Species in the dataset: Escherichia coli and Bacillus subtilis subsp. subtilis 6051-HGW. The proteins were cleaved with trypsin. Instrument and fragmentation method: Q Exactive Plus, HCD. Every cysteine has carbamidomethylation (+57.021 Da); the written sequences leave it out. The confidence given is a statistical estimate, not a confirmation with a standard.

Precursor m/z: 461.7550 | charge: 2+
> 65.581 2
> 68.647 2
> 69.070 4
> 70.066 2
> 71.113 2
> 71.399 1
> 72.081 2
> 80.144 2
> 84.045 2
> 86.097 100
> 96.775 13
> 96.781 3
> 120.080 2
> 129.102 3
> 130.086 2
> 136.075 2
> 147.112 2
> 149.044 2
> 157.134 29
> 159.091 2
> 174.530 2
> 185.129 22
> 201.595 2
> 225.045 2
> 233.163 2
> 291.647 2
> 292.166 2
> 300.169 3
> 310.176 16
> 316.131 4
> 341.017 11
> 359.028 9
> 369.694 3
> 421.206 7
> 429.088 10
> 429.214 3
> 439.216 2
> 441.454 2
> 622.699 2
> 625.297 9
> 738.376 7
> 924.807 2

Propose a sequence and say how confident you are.
IAIWEYK
Probability correct: 99%
Other contenders: none

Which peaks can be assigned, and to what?
147.112 (y1), 310.176 (y2), 439.216 (y3), 625.297 (y4), 738.376 (y5), 369.694 (y5^2+), 185.129 (b2), 129.102 (y1-H2O), 130.086 (y1-NH3), 292.166 (y2-H2O), 421.206 (y3-H2O), 157.134 (a2), 300.169 (internal IW), 316.131 (internal WE), 429.214 (internal IWE), 84.045 (imm. E-H2O), 86.097 (imm. L/I), 136.075 (imm. Y), 159.091 (imm. W)

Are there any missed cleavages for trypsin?
It has none.

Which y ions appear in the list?
y1, y2, y3, y4 and y5.